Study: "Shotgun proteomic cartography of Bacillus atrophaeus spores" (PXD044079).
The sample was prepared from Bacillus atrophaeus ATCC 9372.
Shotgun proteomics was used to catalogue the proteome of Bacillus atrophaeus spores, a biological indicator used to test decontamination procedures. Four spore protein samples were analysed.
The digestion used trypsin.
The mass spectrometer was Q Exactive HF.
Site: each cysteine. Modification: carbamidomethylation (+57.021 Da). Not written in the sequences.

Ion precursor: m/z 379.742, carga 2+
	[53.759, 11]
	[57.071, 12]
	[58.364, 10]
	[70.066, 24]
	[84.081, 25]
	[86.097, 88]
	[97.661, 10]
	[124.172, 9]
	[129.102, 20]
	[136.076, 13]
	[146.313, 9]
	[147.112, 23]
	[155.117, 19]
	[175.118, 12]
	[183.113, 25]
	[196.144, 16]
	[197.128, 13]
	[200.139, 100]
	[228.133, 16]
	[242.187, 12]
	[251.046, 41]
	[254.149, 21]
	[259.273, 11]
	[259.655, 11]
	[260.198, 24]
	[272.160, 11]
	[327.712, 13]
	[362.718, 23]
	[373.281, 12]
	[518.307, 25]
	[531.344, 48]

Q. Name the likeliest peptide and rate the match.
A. NIASLLK - 90%

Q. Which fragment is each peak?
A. 84.081 imm(K-NH3), 86.097 imm(L/I), 129.102 y1-H2O, 147.112 y1, 200.139 a2, 228.133 b2, 242.187 y2-H2O, 254.149 int. IAS-H2O, 260.198 y2, 272.160 int. IAS, 373.281 y3, 531.344 y5

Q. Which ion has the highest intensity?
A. The peak at m/z 200.139 is the ion a2, which here means the first 2 residues (NI), charge 1+, minus CO.

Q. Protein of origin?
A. Aminotransferase (BATR1942_04765, A0ABM5LVV6), residues 185 to 191.